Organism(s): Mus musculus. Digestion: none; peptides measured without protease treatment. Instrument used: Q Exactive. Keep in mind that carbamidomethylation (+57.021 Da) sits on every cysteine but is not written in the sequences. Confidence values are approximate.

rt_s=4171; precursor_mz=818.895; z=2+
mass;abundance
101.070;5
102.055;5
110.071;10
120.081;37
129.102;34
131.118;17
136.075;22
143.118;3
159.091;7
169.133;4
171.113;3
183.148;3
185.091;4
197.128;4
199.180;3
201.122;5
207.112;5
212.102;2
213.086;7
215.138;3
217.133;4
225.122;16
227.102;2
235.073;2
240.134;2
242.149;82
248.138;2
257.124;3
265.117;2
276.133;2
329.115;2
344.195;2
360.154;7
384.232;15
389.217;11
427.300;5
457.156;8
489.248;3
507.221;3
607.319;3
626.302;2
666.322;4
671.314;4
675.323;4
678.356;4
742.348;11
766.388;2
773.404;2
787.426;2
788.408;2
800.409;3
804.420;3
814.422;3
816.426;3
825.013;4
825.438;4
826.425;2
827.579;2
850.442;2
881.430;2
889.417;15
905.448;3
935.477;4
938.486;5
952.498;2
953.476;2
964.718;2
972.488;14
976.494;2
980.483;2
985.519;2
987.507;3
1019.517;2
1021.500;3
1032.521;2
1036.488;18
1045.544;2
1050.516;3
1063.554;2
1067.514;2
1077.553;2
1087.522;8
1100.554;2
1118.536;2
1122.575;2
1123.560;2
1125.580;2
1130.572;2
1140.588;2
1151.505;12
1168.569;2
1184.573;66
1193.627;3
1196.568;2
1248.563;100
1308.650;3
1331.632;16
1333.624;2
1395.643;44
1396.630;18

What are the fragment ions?
1248.56  y10
242.15  b2
1184.57  y10-CH4SO
1395.64  y11
120.08  immonium F
136.08  immonium Y
1036.49  y8
1331.63  y11-CH4SO
225.12  b2-NH3
889.42  y7
972.49  y8-CH4SO
1151.51  y9
742.35  y6
389.22  b3
213.09  internal PD
360.15  internal FPD
101.07  immonium Q
185.09  internal PD-CO
678.36  y6-CH4SO
671.31  y5
607.32  y5-CH4SO
1308.65  b11
507.22  internal FPDF
1122.58  b9
329.12  y2
235.07  internal SM[Oxidation]
276.13  internal QF
265.12  y2-CH4SO
248.14  internal QF-CO

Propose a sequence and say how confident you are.
LQFPDFFARVSM[Oxidation]Y (near certain)

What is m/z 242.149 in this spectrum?
The peak at m/z 242.149 is the ion b2, which here means the first 2 residues (LQ), charge 1+.

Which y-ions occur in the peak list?
y2, y5, y6, y7, y8, y9, y10 and y11.

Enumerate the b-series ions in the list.
b2, b3, b9 and b11.